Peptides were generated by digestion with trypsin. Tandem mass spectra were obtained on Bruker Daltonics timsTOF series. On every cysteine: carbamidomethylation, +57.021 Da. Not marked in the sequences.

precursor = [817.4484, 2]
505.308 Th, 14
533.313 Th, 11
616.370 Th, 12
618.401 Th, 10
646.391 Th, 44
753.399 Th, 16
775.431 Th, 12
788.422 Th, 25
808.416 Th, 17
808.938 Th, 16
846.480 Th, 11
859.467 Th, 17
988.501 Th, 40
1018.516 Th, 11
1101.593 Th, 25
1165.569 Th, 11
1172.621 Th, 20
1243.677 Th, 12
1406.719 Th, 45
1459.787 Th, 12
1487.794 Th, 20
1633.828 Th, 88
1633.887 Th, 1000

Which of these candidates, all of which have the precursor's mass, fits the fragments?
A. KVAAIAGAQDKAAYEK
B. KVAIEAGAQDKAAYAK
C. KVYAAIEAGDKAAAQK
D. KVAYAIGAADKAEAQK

Answer: C

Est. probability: 99%
Explained peaks:
| m/z | ion |
|---|---|
| 505.308 | a5 |
| 533.313 | b5 |
| 616.370 | y6 |
| 646.391 | b6 |
| 753.399 | y15^2 |
| 775.431 | b7 |
| 788.422 | y8 |
| 808.938 | p-NH3^2 |
| 846.480 | b8 |
| 859.467 | y9 |
| 988.501 | y10 |
| 1018.516 | b10 |
| 1101.593 | y11 |
| 1172.621 | y12 |
| 1243.677 | y13 |
| 1406.719 | y14 |
| 1459.787 | a15 |
| 1487.794 | b15 |
| 1633.887 | p |